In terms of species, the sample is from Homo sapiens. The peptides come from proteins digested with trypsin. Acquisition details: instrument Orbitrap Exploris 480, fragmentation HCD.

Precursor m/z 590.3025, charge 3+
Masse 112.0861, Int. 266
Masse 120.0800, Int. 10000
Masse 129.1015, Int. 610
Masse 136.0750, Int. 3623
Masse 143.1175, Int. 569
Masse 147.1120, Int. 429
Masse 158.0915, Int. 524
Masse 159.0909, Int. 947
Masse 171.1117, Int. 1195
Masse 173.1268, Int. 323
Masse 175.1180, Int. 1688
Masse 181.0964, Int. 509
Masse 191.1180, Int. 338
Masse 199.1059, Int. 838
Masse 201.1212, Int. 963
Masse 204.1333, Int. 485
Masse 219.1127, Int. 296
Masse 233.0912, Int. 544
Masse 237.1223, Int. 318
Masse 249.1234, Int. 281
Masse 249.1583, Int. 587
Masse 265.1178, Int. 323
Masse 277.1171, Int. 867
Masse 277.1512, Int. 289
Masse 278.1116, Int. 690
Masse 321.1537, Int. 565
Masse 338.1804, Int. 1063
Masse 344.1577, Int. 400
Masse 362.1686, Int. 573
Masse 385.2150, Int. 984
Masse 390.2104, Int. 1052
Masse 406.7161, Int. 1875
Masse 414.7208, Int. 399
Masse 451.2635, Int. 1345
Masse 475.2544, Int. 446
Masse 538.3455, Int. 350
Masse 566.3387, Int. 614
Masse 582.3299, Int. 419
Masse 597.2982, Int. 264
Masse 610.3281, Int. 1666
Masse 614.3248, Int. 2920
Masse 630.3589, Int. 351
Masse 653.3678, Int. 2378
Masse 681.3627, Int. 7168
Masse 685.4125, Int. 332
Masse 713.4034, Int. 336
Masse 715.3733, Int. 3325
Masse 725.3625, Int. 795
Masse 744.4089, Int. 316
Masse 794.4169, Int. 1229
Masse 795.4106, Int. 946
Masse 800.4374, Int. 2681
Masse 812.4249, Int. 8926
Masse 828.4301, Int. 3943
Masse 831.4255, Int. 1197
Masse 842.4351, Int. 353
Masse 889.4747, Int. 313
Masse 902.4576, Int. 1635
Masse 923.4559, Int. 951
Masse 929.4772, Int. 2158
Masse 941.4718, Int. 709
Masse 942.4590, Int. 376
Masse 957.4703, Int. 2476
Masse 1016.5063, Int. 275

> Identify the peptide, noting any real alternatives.
DIRPGAAFEPTYIYR - almost certain, 99%

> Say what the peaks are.
120.0800 F immonium; 812.4249 y6; 681.3627 b7; 828.4301 b8; 136.0750 Y immonium; 715.3733 y5; 614.3248 y4; 800.4374 a8; 957.4703 b9; 653.3678 a7; 929.4772 a9; 406.7161 y6^2+; 175.1180 y1; 610.3281 b6; 451.2635 y3; 794.4169 y6-H2O; 171.1117 int PT-CO; 338.1804 y2; 385.2150 b3; 201.1212 a2; 923.4559 y7-H2O; 277.1171 int FE; 199.1059 int PT; 941.4718 y7; 249.1583 int YI-CO; 362.1686 int PTY; 321.1537 y2-NH3; 158.0915 y1-NH3; 181.0964 int PT-H2O; 475.2544 int PTYI; 582.3299 a6; 344.1577 int PTY-H2O; 414.7208 b8^2+; 191.1180 int AF-CO; 265.1178 int TY; 237.1223 int TY-CO; 219.1127 int AF; 277.1512 int YI; 249.1234 int FE-CO; 112.0861 R-NH3 immonium; 597.2982 y4-NH3

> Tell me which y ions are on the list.
y1, y2, y3, y4, y5, y6 and y7.

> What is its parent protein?
Ubiquitin carboxyl-terminal hydrolase 10 (USP10, Q14694), residues 492 to 506.

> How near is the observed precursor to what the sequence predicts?
Theoretical m/z 590.3054; mass error -4.9 ppm.